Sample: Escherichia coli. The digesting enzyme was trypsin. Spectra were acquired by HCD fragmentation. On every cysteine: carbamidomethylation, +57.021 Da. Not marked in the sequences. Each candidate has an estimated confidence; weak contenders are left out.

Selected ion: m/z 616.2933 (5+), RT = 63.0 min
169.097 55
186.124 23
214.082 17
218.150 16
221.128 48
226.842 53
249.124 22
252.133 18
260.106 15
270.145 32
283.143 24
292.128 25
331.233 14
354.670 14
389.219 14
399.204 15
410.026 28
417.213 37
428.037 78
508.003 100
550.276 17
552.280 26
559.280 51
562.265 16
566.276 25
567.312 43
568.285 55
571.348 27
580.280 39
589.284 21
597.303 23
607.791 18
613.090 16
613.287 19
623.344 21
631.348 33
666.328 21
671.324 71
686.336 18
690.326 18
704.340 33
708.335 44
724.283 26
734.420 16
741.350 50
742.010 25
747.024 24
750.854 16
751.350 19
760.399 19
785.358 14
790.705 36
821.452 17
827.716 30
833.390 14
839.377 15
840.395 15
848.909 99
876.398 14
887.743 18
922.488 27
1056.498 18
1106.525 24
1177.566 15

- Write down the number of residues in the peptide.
  Residues: 27.

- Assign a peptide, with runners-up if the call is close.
  - PATFYQMQDNGKPVEGHASQMHYELAK, probability 99%

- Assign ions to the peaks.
  y15²⁺	848.909
b2	169.097
b6	708.335
b5	580.280
b4	417.213
y21³⁺	790.705
y19³⁺	704.340
b3	270.145
a5	552.280
y15³⁺	566.276
y9	1106.525
y20³⁺	747.024
y10²⁺	589.284
y5	623.344
y13²⁺ isotope	751.350
y6	760.399
b6-H2O	690.326
y23³⁺	887.743
b3-H2O	252.133
y13²⁺	750.854
y2	218.150
b5-H2O	562.265
b7	839.377
b4-H2O	399.204
y15-NH3²⁺	840.395
y10	1177.566
y3	331.233
a4	389.219
y22³⁺	833.390

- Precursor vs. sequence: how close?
  Calculation gives m/z 616.2907, hence an error of +4.2 ppm.

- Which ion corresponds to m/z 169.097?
  m/z 169.097 represents b2, namely the first 2 residues (PA), charge 1+.